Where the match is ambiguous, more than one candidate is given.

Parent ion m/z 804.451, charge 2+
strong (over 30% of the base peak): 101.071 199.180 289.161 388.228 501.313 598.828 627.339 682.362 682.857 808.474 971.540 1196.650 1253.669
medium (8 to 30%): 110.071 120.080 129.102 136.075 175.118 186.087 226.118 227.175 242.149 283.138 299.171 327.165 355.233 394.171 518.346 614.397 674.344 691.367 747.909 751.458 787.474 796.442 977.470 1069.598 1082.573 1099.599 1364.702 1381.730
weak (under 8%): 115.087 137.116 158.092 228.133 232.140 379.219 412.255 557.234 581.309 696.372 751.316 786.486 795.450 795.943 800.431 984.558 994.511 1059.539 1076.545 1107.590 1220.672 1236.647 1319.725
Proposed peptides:
  LIQGPQYGHLLVGGR (very high, 99%)
Modified residues: none
Elemental formula: C73H118N22O19
Calculated mass: 1606.8944 Da
Measured neutral mass: 1606.887 Da
Order not fixed by the main ion series: none
Ion assignments: [(101.071, "imm Q"), (110.071, "imm H"), (136.075, "imm Y"), (158.092, "y1-NH3+"), (175.118, "y1+"), (186.087, "int. QG"), (199.180, "a2+"), (226.118, "int. PQ"), (227.175, "b2+"), (232.140, "y2+"), (242.149, "int. IQ"), (283.138, "int. QGP"), (289.161, "y3+"), (299.171, "int. IQG"), (355.233, "b3+"), (388.228, "y4+"), (412.255, "b4+"), (501.313, "y5+"), (598.828, "y11++"), (614.397, "y6+"), (627.339, "y12++"), (682.857, "y13-NH3++"), (691.367, "y13++"), (747.909, "y14++"), (751.458, "y7+"), (795.450, "prec-H2O++"), (795.943, "prec-NH3++"), (796.442, "prec-NH3++ M+1"), (800.431, "b7+"), (808.474, "y8+"), (971.540, "y9+"), (994.511, "b9+"), (1082.573, "y10-NH3+"), (1099.599, "y10+"), (1107.590, "b10+"), (1196.650, "y11+"), (1220.672, "b11+"), (1236.647, "y12-NH3+"), (1253.669, "y12+"), (1364.702, "y13-NH3+"), (1381.730, "y13+")]

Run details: Sample source (organism): Homo sapiens. Proteolysis: trypsin. Fragmentation | HCD.